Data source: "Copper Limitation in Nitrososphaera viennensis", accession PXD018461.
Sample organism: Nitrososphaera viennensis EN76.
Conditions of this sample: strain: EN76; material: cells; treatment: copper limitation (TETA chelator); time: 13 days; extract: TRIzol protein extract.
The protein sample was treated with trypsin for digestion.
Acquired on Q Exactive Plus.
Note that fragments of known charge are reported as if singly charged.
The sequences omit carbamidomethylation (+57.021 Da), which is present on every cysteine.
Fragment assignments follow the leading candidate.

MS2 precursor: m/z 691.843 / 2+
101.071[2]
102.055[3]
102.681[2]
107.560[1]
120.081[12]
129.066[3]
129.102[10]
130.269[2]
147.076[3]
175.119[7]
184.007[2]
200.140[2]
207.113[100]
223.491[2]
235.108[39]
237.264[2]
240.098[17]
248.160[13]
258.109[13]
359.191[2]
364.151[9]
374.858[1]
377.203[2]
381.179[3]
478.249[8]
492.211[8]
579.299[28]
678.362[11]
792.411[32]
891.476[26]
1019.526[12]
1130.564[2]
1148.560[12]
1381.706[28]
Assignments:
207.113 a2
235.108 b2
792.411 y7
579.299 y5
891.476 y8
240.098 int. EQ-H2O
258.109 int. EQ
248.160 y2
1148.560 y10
120.081 immonium F
1019.526 y9
678.362 y6
129.102 y1-H2O
364.151 b3
478.249 y4
492.211 b4
102.055 immonium E
359.191 y3-H2O
1130.564 y10-H2O
377.203 y3
101.071 immonium Q
Sequence: SFEQVNVTTETK, secure, 99%
Formula: C59H95N15O23
Bonds covered: 9 of 11
Observed mass: 1381.671 Da